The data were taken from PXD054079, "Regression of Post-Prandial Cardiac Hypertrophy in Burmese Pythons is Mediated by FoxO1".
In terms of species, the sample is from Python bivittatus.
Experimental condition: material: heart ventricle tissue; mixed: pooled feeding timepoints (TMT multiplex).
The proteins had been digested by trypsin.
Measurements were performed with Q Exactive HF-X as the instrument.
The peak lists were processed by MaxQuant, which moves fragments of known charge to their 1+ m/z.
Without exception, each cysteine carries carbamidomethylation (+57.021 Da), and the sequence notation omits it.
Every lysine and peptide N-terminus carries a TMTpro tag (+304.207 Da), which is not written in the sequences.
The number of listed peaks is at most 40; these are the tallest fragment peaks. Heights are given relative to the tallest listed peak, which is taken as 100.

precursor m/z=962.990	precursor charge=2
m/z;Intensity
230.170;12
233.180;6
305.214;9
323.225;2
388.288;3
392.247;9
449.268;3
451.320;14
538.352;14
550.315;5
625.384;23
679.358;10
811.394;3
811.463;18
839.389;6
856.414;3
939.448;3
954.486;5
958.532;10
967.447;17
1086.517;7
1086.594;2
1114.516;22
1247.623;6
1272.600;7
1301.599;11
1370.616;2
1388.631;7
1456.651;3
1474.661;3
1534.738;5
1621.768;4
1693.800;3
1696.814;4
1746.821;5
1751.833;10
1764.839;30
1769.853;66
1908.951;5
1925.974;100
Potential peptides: {"SGTECQFWSSK": "firm"}
Mods: only the fixed ones
Matched intensity: 38%
Bonds covered: 10 of 10
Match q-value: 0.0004
Observed mass: 1923.965 Da
Order not shown by the fragments: none
Annotated peaks:
mz,ion
451.320,y_1 +K
538.352,y_2 +S
625.384,y_3 +S
811.463,y_4 +W
958.532,y_5 +F
1086.594,y_6 +Q
392.247,b_1 +S
449.268,b_2 +G
550.315,b_3 +T
679.358,b_4 +E
839.389,b_5 +C
967.447,b_6 +Q
1114.516,b_7 +F
1474.661,b_10 +WSS
1456.651,b_10-H2O
811.394,a_5
939.448,a_6
1086.517,a_7
305.214,cleaved tag